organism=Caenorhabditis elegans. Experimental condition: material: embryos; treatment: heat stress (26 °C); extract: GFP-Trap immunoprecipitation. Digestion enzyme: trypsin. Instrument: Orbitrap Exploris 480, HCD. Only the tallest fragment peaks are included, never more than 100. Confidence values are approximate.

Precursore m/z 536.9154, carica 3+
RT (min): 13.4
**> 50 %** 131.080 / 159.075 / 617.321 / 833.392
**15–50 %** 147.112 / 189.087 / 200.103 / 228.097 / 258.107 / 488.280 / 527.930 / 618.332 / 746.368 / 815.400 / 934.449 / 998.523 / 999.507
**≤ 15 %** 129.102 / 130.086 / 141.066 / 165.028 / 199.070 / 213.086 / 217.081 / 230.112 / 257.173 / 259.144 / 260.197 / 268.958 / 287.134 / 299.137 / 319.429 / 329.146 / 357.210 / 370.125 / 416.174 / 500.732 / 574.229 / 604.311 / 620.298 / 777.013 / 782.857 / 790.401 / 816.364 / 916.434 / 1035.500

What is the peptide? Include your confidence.
  ASSAQETTSEENNLK - 99%

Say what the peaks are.
y1-H2O at 129.102, y1-NH3 at 130.086, a2 at 131.080, b2-H2O at 141.066, y1 at 147.112, b2 at 159.075, int. TS at 189.087, int. SE-H2O at 199.070, int. AQ at 200.103, int. SE at 217.081, b3-H2O at 228.097, int. QE-CO at 230.112, int. QE at 258.107, y2 at 260.197, int. SAQ at 287.134, b4-H2O at 299.137, int. AQE at 329.146, y3-NH3 at 357.210, int. SAQE at 416.174, y4 at 488.280, y5 at 617.321, y6 at 746.368, y7-H2O at 815.400, y7-NH3 at 816.364, y7 at 833.392, y8-H2O at 916.434, y8 at 934.449, y9 at 1035.500